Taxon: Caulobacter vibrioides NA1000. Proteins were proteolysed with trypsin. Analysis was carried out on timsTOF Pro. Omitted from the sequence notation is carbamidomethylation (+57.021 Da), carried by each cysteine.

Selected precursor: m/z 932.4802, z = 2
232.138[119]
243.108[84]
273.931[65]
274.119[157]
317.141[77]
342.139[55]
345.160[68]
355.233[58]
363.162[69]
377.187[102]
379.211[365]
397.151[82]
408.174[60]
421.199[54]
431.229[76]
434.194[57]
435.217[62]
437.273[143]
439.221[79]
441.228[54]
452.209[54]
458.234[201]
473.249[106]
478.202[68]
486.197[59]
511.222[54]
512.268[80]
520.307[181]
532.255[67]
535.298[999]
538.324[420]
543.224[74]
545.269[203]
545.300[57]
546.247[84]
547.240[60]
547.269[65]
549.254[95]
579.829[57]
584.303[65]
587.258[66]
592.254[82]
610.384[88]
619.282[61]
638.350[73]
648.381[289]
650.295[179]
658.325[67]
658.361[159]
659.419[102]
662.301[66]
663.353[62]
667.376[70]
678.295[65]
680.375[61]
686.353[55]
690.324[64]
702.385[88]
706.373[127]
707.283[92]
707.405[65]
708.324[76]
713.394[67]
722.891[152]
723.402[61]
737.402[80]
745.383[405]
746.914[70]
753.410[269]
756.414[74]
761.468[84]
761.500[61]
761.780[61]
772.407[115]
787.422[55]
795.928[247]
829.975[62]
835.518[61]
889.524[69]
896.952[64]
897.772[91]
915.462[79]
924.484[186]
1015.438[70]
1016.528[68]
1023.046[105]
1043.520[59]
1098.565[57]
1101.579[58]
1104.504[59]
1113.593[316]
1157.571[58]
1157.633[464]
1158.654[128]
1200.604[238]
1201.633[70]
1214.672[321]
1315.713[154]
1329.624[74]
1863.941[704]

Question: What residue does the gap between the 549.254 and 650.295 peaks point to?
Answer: The gap amounts to 101.041; the matching residue is threonine (T) at residue mass 101.048.

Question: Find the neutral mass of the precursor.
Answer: Evaluating 2 × (m/z − 1.00728) gives 1862.946 Da.

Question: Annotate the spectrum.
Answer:
232.138: y2
379.211: y3
535.298: y5
648.381: y6
761.468: y7
889.524: y9
1157.633: y12
1214.672: y13
1315.713: y14
658.361: y14^2
795.928: y16^2
896.952: y18^2
274.119: b3
549.254: b5
650.295: b6
713.394: y15-18^2
787.422: y16-17^2
1015.438: b11-17
1863.941: parent
243.108: int. NGA
355.233: int. GALI

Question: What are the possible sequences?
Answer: AAMFQTGPGNGALIGVFGR
Confidence: confident, 99%